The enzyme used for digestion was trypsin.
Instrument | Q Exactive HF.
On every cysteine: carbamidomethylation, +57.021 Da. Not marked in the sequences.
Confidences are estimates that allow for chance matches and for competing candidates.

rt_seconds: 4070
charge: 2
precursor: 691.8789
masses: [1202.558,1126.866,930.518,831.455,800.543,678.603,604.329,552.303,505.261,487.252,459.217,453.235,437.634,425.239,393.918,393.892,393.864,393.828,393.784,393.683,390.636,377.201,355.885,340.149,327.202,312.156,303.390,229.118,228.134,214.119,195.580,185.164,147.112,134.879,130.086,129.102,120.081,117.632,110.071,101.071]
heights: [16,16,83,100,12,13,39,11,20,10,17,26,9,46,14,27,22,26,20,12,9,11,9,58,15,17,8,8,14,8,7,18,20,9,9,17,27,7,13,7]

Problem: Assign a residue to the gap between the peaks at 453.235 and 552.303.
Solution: Measured gap 99.068 versus residue mass 99.068: a match to valine (V).

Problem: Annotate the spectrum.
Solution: y7+ at 831.46, y8+ at 930.52, b3+ at 340.15, a4+ at 425.24, y5+ at 604.33, b4+ at 453.24, y4+ at 505.26, y1+ at 147.11, y1-H2O+ at 129.10, a3+ at 312.16, internal-IVN at 327.20, internal-NI at 228.13, y3+ at 377.20, b5+ at 552.30, y4-H2O+ at 487.25, y1-NH3+ at 130.09, internal-VN at 214.12, internal-EV at 229.12, imm(Q) at 101.07

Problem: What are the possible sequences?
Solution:
1. [Gln->pyro-Glu]-QEVIVNIVQTEK - 0.99

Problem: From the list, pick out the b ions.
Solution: b3, b4 and b5.

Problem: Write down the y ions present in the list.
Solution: y1, y3, y4, y5, y7 and y8.